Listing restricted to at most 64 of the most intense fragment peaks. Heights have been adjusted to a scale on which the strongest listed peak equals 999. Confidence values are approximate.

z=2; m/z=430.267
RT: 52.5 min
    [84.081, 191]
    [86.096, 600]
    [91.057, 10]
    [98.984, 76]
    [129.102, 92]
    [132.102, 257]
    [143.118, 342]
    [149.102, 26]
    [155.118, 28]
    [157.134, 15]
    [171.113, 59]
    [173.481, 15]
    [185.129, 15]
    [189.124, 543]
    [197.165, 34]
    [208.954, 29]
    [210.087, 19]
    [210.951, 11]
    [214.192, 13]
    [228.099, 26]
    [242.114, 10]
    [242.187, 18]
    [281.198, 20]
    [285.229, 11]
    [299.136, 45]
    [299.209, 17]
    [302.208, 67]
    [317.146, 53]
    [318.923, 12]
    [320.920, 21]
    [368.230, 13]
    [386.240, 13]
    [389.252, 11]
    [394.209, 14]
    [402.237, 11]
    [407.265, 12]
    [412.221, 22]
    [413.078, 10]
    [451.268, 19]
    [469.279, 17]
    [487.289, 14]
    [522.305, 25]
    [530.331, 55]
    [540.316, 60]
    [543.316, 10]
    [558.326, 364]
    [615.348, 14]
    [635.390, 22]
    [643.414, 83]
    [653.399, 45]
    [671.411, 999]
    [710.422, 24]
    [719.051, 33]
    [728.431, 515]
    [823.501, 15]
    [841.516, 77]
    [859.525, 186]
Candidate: KLGSTAIGI [0.99]
Theoretical neutral mass: 858.5175 Da
Cleavages seen: 7 of 8
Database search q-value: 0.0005
From protein: Proteasome subunit alpha type-5 (PSMA5, P28066)
Species: Homo sapiens
Observed mass: 858.519 Da
Interpreted peaks:
84.08,immonium K-NH3
86.10,immonium L/I
132.10,y1
157.13,internal-AI-CO
171.11,y2-H2O
185.13,internal-AI
189.12,y2
214.19,a2
242.19,b2
281.20,b3-H2O
299.21,b3
302.21,y3
317.15,internal-GSTA
368.23,b4-H2O
386.24,b4
469.28,b5-H2O
487.29,b5
530.33,a6
540.32,b6-H2O
543.32,y6-H2O
558.33,b6
643.41,a7
653.40,b7-H2O
671.41,b7
710.42,b8-H2O
728.43,b8
859.53,precursor

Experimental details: Source organism: Homo sapiens. Experimental condition: run type: fraction series; strain: SK-N-MC expressing HLA-A*02:01; material: cells; health: Ewing sarcoma; treatment: untreated; extract: HLA class I peptides (bb7.2 immunoprecipitation); fraction: 9. There was no protease digestion in this experiment. Acquired on Orbitrap Fusion.